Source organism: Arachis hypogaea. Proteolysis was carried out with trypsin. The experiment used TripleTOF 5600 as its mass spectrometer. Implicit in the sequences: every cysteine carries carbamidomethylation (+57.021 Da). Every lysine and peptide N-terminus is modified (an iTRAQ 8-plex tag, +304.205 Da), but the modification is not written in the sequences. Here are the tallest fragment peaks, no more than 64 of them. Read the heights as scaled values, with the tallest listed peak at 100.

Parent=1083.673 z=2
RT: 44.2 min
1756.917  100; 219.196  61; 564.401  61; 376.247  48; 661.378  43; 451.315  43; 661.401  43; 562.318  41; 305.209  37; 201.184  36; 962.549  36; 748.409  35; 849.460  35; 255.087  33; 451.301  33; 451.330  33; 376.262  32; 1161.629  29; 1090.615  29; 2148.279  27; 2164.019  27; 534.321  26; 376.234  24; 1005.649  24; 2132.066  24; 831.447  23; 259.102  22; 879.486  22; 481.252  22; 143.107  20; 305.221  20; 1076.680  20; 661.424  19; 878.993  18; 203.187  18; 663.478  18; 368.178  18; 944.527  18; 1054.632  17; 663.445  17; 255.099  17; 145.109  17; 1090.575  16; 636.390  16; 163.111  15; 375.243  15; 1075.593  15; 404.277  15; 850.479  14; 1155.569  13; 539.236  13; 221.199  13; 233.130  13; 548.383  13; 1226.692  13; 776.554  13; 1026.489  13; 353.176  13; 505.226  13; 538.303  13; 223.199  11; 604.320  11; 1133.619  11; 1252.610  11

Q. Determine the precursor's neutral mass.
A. A neutral mass of 2165.331 Da follows from (m/z − 1.00728) × 2.

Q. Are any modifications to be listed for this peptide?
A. No modification to report.

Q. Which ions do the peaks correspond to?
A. y1 +K = 451.32, y2 +L = 564.40, y3 +V = 663.48, y4 +L = 776.55, y6 +TQ = 1005.65, y7 +A = 1076.68, b1 +A = 376.25, b2 +W = 562.32, b3 +V = 661.40, b5 +ST = 849.46, b6 +L = 962.55, b7 +Q = 1090.62, b8 +A = 1161.63, b5-H2O = 831.45, b6-H2O = 944.53, a2 = 534.32, cleaved tag = 305.21

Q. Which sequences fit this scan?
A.
1. AWVSTLQATQLVLK, 99%

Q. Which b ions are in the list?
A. b1, b2, b3, b5, b6, b7 and b8.

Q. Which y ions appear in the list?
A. y1, y2, y3, y4, y6 and y7.

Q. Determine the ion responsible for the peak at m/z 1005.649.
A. The ion at m/z 1005.649 is y6, corresponding to the last 6 residues (TQLVLK), charge 1+.

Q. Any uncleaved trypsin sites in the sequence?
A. No missed sites.